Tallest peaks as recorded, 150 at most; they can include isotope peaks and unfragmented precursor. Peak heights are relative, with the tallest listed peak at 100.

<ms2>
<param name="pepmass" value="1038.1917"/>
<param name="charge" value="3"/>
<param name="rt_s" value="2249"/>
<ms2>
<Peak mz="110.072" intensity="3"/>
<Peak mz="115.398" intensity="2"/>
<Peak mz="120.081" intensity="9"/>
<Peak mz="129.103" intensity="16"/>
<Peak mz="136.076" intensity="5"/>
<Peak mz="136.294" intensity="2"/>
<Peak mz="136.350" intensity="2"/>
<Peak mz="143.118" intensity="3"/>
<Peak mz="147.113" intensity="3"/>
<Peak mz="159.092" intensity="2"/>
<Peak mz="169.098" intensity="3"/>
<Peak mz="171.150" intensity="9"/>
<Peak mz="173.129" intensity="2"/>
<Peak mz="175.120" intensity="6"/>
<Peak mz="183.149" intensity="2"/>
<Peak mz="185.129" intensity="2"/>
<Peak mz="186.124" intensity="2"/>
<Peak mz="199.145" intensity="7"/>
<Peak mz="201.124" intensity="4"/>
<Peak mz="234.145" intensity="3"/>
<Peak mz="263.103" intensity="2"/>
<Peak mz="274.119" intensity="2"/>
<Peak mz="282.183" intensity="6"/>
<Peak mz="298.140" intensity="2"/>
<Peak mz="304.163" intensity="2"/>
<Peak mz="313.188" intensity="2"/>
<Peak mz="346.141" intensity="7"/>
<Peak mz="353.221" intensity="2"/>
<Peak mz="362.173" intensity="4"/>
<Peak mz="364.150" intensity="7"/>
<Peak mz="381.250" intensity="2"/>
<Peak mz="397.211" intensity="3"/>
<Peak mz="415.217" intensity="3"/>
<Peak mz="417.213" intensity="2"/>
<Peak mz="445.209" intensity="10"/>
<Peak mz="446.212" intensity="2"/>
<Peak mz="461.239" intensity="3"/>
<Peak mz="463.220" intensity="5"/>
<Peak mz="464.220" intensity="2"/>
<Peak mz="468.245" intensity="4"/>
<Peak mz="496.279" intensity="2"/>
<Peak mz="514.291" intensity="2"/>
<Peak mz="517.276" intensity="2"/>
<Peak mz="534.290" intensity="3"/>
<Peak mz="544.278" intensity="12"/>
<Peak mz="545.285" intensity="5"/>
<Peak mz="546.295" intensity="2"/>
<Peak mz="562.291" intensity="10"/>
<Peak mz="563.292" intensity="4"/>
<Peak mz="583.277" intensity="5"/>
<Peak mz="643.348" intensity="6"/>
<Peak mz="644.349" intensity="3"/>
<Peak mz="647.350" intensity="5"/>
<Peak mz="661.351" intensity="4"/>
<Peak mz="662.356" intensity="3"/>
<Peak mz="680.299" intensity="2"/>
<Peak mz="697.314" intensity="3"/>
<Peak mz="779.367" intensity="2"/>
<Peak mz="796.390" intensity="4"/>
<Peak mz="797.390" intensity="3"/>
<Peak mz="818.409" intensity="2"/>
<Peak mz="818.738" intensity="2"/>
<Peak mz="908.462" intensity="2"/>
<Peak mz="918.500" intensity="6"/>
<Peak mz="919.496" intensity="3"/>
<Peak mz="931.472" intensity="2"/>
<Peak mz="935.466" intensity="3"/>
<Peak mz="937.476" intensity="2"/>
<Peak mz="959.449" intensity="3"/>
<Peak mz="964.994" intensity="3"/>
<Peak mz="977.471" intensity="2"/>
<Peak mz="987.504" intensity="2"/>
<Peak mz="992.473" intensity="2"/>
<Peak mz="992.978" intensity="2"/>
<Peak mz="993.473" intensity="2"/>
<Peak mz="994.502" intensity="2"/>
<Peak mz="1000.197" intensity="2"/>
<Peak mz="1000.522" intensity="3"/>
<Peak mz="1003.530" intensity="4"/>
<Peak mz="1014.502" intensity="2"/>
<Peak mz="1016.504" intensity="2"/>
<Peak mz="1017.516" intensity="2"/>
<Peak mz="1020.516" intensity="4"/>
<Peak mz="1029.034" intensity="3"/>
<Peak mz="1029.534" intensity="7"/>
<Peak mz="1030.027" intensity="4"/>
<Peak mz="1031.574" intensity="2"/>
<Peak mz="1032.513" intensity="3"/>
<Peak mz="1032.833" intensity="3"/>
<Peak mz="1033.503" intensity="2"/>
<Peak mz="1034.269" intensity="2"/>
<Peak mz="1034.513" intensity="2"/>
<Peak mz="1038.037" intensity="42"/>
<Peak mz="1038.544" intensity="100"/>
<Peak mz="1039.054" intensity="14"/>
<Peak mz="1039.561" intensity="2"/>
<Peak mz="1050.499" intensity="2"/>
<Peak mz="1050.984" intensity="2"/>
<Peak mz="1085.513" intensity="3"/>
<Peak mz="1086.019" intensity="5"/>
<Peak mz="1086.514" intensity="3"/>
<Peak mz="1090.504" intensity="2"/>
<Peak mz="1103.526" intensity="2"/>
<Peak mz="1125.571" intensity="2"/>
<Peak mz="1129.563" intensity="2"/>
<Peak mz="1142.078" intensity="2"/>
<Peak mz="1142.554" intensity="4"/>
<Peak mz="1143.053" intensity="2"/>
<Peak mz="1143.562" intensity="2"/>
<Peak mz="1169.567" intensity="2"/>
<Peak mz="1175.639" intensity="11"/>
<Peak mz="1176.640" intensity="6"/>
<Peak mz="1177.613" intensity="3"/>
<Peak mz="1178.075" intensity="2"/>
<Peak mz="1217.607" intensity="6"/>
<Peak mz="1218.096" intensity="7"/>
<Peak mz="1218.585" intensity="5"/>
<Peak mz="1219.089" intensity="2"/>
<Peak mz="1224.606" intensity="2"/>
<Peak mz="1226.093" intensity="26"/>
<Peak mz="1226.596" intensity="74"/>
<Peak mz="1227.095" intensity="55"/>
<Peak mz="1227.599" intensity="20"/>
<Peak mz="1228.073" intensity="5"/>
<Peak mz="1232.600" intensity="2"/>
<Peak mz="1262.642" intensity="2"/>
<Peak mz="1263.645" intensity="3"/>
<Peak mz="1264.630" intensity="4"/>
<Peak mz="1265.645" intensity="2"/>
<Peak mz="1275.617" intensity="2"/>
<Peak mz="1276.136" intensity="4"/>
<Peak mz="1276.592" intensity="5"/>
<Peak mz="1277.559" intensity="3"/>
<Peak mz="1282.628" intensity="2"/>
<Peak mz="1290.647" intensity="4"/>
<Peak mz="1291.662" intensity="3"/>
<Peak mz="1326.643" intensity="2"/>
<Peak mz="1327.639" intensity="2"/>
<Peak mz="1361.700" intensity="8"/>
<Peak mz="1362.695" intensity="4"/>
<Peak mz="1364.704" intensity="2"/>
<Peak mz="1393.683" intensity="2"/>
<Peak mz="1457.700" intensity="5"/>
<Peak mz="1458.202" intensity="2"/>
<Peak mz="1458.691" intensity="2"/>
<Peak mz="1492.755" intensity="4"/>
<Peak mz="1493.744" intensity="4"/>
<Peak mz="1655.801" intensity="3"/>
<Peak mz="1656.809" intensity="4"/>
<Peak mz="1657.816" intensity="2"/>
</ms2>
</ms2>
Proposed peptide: VVFDTVPALADDN(deam)VYMADGSIGTITNKER
ID confidence: 75%
Other contenders: VVFDTVPALADDNVYMADGSIGTITNKER isolated at M+1 (prob. 10%); something else (prob. 15%)
Either deamidation, or the instrument picked a heavier isotope.
Species: Nitratidesulfovibrio vulgaris
Ion assignments (top candidate):
  175.12 y1
  304.16 y2
  647.35 y5
  918.50 y8
  1031.57 y9
  1175.64 y11
  1290.65 y12
  1361.70 y13
  1492.76 y14
  1655.80 y15
  935.47 y17(2+)
  1050.50 y19(2+)
  1086.02 y20(2+)
  1142.55 y21(2+)
  1178.08 y22(2+)
  1226.60 y23(2+)
  1276.14 y24(2+)
  1326.64 y25(2+)
  199.15 b2
  461.24 b4
  562.29 b5
  661.35 b6
  1457.70 b14
  1169.57 y22-NH3(2+)
  1217.61 y23-H2O(2+)
  544.28 b5-H2O
  643.35 b6-H2O
  171.15 a2
  1032.51 prec-NH3(3+)
  169.10 PA internal
  173.13 TV-CO internal
  185.13 AL internal
  201.12 TV internal
  263.10 FD internal
  282.18 PAL internal
  346.14 FDT-H2O internal
  353.22 PALA internal
  362.17 VFD internal
  364.15 FDT internal
  381.25 VPAL internal
  463.22 VFDT internal
  468.25 PALAD internal
  583.28 PALADD internal
  120.08 immonium F
  136.08 immonium Y
  464.22 VFDT internal 13C
  545.29 b5-H2O 13C
  563.29 b5 13C
  644.35 b6-H2O 13C
  662.36 b6 13C
  919.50 y8 13C
  1086.51 y20(2+) 13C
  1143.05 y21(2+) 13C
  1143.56 y21(2+) 13C2
  1176.64 y11 13C
  1227.10 y23(2+) 13C
  1227.60 y23(2+) 13C2
  1362.70 y13 13C
  1458.69 b14 13C
  1656.81 y15 13C
  1657.82 y15 13C2

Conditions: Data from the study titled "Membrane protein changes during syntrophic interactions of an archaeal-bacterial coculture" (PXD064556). Species listed for the study: Nitratidesulfovibrio vulgaris str. Hildenborough and Methanococcus maripaludis S2. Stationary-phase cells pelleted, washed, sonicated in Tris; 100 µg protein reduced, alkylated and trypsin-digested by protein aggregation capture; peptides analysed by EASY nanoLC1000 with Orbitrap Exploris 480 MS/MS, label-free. Conditions of this sample: material: whole cells; medium: CCMA medium, anaerobic, 37 °C; time: stationary phase. Digestion: trypsin. Acquisition details: instrument Orbitrap Exploris 480, fragmentation HCD.